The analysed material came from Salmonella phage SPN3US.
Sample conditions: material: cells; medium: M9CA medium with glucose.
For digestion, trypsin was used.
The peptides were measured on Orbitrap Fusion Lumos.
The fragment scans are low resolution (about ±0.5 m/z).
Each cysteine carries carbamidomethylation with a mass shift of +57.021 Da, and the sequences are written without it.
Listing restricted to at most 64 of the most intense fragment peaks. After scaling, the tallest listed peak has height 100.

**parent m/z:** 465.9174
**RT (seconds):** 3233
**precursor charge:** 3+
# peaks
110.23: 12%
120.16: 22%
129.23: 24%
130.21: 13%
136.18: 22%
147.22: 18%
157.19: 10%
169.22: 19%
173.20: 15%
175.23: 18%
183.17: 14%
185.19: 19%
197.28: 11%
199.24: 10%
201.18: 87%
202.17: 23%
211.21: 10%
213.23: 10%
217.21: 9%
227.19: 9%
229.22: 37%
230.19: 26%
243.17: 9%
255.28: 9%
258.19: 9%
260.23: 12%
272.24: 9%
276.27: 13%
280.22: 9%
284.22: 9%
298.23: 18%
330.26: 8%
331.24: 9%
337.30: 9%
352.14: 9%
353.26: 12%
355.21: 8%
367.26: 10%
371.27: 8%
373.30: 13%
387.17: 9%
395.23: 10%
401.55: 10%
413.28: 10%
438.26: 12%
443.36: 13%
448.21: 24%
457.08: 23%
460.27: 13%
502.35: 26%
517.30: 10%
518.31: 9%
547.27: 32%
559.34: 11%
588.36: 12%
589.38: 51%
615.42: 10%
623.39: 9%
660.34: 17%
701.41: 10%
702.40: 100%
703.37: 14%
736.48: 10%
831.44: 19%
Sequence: SKYPFLLSNGNR
Chance of being right: 98%
Other possibilities: none
Modified residues: none
Elemental formula: C63H98N18O18
Calculated mass: 1394.7306 Da
Precursor error: -0.2 ppm
Share of listed intensity explained: 13%
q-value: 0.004
Neutral mass: 1394.730 Da
Order not fixed by the main ion series: S1-F5, S8-N11
Ions assigned:
y1+	175.23
y5+	547.27
y6+	660.34
y7++	387.17
b5+	623.39
b6+	736.48
F immonium	120.16
Y immonium	136.18